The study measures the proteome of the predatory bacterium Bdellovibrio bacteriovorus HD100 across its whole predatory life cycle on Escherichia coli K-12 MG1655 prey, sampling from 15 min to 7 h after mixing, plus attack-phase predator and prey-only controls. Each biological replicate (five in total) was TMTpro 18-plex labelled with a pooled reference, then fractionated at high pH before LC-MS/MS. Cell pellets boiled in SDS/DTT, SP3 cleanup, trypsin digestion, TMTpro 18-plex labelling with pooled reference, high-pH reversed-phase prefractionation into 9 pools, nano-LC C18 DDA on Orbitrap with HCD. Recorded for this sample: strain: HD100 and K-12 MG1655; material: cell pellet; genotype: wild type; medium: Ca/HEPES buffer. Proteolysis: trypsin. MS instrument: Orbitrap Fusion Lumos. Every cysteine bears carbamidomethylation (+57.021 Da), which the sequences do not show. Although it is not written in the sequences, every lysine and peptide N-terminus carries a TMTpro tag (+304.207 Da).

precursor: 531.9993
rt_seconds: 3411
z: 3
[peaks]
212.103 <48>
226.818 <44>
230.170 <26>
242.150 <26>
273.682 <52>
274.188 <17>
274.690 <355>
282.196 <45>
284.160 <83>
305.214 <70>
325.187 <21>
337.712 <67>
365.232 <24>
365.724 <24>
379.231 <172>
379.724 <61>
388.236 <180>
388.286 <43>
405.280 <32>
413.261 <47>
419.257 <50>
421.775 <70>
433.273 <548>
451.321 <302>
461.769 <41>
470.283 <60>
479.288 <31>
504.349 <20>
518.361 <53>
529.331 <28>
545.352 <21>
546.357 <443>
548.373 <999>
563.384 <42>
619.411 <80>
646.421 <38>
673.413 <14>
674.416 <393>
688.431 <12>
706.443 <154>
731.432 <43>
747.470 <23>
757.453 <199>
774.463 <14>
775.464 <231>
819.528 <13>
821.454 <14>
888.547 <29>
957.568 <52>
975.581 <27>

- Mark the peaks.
  y1 (451.321), y2 (548.373), y2(2+) (274.690), y3 (619.411), y4 (706.443), y5 (819.528), b1 (433.273), b2 (546.357), b3 (674.416), b4 (775.464), b5 (888.547), b6 (975.581), y4-H2O (688.431), b2-NH3 (529.331), b4-H2O (757.453), b6-H2O (957.568), a1 (405.280), a2 (518.361), a3 (646.421), a4 (747.470), internal LQ (242.150), cleaved tag (305.214)

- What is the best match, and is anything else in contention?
  QLQTLSAPK
Probability: 99%

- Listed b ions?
  b1, b2, b3, b4, b5 and b6.